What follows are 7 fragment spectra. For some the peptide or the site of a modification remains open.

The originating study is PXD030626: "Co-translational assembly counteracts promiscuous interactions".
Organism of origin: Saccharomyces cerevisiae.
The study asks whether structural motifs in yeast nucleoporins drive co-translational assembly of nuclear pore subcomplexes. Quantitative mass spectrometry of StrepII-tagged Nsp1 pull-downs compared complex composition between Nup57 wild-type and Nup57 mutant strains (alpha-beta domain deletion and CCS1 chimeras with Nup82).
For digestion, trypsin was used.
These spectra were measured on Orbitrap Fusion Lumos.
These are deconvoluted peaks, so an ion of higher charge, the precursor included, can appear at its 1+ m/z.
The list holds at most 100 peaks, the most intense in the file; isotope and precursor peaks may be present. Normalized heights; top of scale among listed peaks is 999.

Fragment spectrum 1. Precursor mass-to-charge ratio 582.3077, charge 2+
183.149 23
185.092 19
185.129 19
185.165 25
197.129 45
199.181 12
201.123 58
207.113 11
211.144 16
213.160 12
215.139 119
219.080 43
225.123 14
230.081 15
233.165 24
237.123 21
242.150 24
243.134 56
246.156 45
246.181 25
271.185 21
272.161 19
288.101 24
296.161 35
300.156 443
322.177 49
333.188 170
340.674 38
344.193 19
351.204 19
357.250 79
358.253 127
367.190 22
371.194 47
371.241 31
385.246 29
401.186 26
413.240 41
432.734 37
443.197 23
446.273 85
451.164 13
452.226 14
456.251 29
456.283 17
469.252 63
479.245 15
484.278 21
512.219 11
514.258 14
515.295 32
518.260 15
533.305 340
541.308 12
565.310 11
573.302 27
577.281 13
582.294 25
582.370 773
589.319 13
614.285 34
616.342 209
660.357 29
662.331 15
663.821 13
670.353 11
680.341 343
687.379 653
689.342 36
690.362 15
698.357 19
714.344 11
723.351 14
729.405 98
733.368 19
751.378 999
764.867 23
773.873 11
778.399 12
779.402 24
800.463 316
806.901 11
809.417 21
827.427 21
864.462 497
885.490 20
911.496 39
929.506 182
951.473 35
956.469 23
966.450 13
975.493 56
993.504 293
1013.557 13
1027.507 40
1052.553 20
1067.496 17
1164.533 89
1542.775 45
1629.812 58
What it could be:
1. GLEIAM(ox)SLSAR - 0.99
Monoisotopic mass: 1162.6016 Da; Precursor error: -0.7 ppm; Organism: Saccharomyces cerevisiae
Labelled peaks: 246.156 y2+, 333.188 y3+, 446.273 y4+, 533.305 y5+, 680.341 y6+, 340.674 y6++, 751.378 y7+, 864.462 y8+, 432.734 y8++, 993.504 y9+, 300.156 b3+, 413.240 b4+, 484.278 b5+, 515.295 y5-H2O+, 616.342 y6-CH4SO+, 662.331 y6-H2O+, 687.379 y7-CH4SO+, 733.368 y7-H2O+, 367.190 y7-H2O++, 800.463 y8-CH4SO+, 929.506 y9-CH4SO+, 975.493 y9-H2O+, 272.161 a3+, 385.246 a4+, 456.283 a5+, 573.302 p-H2O++, 185.129 internal IA, 201.123 internal SL, 215.139 internal LE-CO, 219.080 internal AM(ox), 225.123 internal LE-H2O, 243.134 internal LE

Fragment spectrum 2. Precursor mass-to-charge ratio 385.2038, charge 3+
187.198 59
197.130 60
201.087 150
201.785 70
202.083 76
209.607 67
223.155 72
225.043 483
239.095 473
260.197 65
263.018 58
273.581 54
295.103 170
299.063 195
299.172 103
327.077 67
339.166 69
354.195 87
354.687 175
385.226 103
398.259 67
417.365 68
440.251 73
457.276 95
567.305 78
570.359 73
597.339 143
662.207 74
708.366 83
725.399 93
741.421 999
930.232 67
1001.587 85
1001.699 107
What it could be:
1. NSNIQAEHIK - 0.90
Monoisotopic mass: 1152.5887 Da; Precursor error: +0.7 ppm; Organism: Saccharomyces cerevisiae
Labelled peaks: 260.197 y2+, 597.339 y5+, 299.172 y5++, 725.399 y6+, 202.083 b2+, 708.366 y6-NH3+, 354.195 y6-H2O++, 354.687 y6-NH3++

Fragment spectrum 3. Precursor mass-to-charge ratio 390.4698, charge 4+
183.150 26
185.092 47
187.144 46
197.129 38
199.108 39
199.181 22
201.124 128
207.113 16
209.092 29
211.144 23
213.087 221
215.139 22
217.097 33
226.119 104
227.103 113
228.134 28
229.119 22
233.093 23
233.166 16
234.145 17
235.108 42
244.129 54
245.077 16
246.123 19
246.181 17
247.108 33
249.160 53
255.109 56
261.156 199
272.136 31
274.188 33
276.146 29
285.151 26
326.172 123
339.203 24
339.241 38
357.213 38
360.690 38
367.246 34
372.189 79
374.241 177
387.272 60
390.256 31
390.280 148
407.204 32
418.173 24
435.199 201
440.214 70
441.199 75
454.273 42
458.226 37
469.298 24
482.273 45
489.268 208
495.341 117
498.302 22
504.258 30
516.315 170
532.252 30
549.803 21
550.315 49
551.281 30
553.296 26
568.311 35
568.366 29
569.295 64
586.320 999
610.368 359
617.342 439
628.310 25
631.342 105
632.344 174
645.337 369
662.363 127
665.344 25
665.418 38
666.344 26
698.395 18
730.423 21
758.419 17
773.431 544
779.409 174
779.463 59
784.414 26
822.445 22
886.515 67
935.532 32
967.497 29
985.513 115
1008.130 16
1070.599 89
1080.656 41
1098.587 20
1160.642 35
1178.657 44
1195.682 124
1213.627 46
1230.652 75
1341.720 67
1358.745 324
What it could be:
1. SLYDRPLKPDLNK - 0.99
Monoisotopic mass: 1557.8515 Da; Precursor error: -0.9 ppm; Organism: Saccharomyces cerevisiae
Labelled peaks: 261.156 y2+, 374.241 y3+, 489.268 y4+, 586.320 y5+, 1080.656 y9+, 1195.682 y10+, 1358.745 y11+, 201.124 b2+, 1070.599 b9+, 244.129 y2-NH3+, 357.213 y3-NH3+, 568.311 y5-H2O+, 569.295 y5-NH3+, 285.151 y5-NH3++, 1178.657 y10-NH3+, 1341.720 y11-NH3+, 326.172 internal PDL, 339.241 internal PLK, 367.246 internal RPL, 435.199 internal YDR, 440.214 internal PDLN, 482.273 internal DRPL, 495.341 internal RPLK, 532.252 internal YDRP

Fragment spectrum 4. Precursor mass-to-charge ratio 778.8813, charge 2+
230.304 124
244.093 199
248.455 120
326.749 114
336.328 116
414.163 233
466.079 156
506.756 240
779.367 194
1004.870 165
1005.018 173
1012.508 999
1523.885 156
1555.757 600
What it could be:
1. DQSTLPQEKPEER - 0.60
Labelled peaks: 1012.508 y8+, 506.756 y8++, 244.093 b2+, 414.163 b4-H2O+

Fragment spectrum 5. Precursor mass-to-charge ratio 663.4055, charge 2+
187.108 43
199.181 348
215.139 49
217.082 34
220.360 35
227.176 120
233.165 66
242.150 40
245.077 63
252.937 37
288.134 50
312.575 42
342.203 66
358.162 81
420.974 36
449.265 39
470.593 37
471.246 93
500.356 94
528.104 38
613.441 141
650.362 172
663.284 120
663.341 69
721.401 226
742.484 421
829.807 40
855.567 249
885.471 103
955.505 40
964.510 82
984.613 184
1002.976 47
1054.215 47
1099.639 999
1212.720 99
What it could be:
1. LLDEIELLLVR - 0.99
Monoisotopic mass: 1324.7966 Da; Precursor error: -0.1 ppm; Organism: Saccharomyces cerevisiae
Labelled peaks: 500.356 y4+, 613.441 y5+, 742.484 y6+, 855.567 y7+, 984.613 y8+, 1099.639 y9+, 1212.720 y10+, 227.176 b2+, 342.203 b3+, 471.246 b4+, 199.181 a2+, 217.082 internal DE-CO, 245.077 internal DE, 358.162 internal LDE

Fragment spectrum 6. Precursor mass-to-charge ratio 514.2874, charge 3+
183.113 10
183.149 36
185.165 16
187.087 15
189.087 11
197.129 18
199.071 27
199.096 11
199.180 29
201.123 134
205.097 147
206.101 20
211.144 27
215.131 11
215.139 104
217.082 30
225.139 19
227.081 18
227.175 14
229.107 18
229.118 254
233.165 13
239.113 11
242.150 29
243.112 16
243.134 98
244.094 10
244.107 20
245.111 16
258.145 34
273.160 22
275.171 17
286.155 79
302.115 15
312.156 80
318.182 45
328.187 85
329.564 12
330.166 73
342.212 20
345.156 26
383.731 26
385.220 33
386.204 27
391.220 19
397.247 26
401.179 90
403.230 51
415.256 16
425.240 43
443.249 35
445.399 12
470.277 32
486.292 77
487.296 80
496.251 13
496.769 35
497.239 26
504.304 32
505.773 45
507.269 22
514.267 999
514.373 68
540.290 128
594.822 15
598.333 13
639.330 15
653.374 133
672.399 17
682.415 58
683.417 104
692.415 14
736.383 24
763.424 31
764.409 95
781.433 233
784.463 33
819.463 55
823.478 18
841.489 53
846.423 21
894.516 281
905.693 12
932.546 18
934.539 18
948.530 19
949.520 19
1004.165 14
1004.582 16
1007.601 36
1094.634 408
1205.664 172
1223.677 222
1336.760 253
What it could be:
1. GFLESLIQLHQQK - 0.99
Monoisotopic mass: 1539.8409 Da; Precursor error: -0.4 ppm; Organism: Saccharomyces cerevisiae
Labelled peaks: 275.171 y2+, 403.230 y3+, 540.290 y4+, 653.374 y5+, 781.433 y6+, 391.220 y6++, 894.516 y7+, 1007.601 y8+, 504.304 y8++, 1094.634 y9+, 1223.677 y10+, 1336.760 y11+, 205.097 b2+, 318.182 b3+, 258.145 y2-NH3+, 385.220 y3-H2O+, 386.204 y3-NH3+, 764.409 y6-NH3+, 1205.664 y10-H2O+, 187.087 b2-H2O+, 183.113 internal SL-H2O, 189.087 internal ES-CO, 199.071 internal ES-H2O, 199.180 internal LI-CO, 201.123 internal SL, 215.139 internal LE-CO, 217.082 internal ES, 227.175 internal LI, 242.150 internal IQ, 243.134 internal LE, 312.156 internal LES-H2O, 330.166 internal LES, 443.249 internal LESL, 507.269 internal QLHQ, 206.101 b2+ isotope

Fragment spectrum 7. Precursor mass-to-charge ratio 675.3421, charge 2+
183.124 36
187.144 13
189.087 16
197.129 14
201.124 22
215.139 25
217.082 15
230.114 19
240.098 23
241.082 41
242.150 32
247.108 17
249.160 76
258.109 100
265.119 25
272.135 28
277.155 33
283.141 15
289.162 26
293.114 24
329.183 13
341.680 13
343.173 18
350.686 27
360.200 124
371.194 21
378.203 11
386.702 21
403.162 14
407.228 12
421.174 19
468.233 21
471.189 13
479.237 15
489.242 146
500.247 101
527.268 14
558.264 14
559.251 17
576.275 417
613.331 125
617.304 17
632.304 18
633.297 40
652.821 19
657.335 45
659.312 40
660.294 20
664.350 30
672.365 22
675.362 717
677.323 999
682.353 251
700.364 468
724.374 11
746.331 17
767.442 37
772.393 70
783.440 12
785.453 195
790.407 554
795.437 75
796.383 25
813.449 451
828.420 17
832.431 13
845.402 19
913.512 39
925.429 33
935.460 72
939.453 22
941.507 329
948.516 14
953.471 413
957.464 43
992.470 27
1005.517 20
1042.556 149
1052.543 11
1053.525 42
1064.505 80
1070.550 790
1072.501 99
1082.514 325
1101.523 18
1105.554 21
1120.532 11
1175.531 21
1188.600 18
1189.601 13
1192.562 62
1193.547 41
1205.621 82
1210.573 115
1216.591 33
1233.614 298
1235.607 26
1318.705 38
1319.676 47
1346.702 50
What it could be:
1. MIIFVSEEPER - 0.90
Monoisotopic mass: 1348.6697 Da; Precursor error: -0.0 ppm; Organism: Saccharomyces cerevisiae
Labelled peaks: 746.331 y6+, 845.402 y7+, 992.470 y8+, 1105.554 y9+